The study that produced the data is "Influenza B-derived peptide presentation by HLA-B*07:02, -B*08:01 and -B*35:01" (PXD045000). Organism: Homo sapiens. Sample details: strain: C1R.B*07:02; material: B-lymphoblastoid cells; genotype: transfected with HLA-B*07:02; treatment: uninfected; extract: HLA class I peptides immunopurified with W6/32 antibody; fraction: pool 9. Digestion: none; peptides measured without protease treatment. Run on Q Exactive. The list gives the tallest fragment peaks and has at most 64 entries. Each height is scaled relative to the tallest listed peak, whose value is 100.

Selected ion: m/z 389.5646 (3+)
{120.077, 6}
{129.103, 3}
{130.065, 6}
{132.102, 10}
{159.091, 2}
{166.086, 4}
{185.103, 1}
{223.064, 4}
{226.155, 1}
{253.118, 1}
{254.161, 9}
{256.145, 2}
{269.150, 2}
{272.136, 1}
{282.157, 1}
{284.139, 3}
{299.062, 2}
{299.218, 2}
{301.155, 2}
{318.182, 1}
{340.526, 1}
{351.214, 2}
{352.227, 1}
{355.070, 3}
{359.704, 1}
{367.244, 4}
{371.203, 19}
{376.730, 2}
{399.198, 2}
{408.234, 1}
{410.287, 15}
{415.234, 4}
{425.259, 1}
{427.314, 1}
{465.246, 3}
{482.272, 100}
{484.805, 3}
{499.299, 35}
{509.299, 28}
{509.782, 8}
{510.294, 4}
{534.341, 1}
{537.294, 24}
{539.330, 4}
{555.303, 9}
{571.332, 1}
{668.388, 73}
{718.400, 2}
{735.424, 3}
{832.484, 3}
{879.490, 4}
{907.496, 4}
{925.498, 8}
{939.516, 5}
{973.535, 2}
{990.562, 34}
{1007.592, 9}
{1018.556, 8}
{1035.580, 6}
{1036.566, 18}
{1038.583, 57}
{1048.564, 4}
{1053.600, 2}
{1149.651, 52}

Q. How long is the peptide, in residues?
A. Length: 9 residues.

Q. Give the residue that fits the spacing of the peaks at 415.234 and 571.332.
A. gap=156.098; residue=arginine (R); residue mass=156.101

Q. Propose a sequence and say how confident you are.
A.
#1 KVRDPRPWL - 0.99

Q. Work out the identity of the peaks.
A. 482.27 (b4-NH3), 668.39 (y5), 1038.58 (y8), 499.30 (b4), 537.29 (int. PRPW), 371.20 (int. VRD), 132.10 (y1), 254.16 (int. PR), 1007.59 (a8), 509.78 (b8-NH3^2), 1018.56 (b8-NH3), 1035.58 (b8), 939.52 (y7), 415.23 (y3), 367.24 (b3-NH3), 284.14 (int. PW), 832.48 (b7-NH3), 735.42 (b6-NH3), 159.09 (imm W), 256.15 (int. PW-CO), 376.73 (b6^2), 351.21 (int. PRP), 425.26 (b7^2), 318.18 (y2), 272.14 (int. RD), 571.33 (y4)